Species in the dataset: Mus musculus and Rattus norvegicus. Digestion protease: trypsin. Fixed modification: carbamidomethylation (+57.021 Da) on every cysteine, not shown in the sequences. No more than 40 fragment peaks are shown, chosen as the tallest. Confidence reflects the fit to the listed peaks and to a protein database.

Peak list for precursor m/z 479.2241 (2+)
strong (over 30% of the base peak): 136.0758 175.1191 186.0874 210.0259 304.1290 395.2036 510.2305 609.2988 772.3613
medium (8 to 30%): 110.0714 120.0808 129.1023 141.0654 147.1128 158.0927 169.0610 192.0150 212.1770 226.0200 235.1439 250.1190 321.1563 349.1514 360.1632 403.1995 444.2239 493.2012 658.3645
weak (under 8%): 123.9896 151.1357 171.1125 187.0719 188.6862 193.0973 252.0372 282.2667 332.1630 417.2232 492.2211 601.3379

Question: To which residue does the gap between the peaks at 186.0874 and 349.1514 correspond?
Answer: Gap: 163.0640 | Match: tyrosine (Y) | Residue mass: 163.0633

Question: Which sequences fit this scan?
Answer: ANYVDGYR [99%]

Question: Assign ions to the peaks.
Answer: imm. Y 136.08, a2 158.09, b2-NH3 169.06, y1 175.12, b2 186.09, a3 321.16, b3 349.15, y3 395.20, y4-H2O 492.22, y4-NH3 493.20, y4 510.23, y5 609.30, y6 772.36

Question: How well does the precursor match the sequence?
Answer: Using the theoretical m/z of 479.2249, one obtains an error of -1.6 ppm.

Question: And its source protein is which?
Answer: Receptor-type tyrosine-protein phosphatase S (Ptprs, B0V2N1, Mus musculus), residues 1408 to 1415 (other genes whose proteins hold it: 3).

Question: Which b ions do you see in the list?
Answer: b2 and b3.

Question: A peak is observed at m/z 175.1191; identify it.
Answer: That peak, m/z 175.1191, is y1: the last residue (R), charge 1+.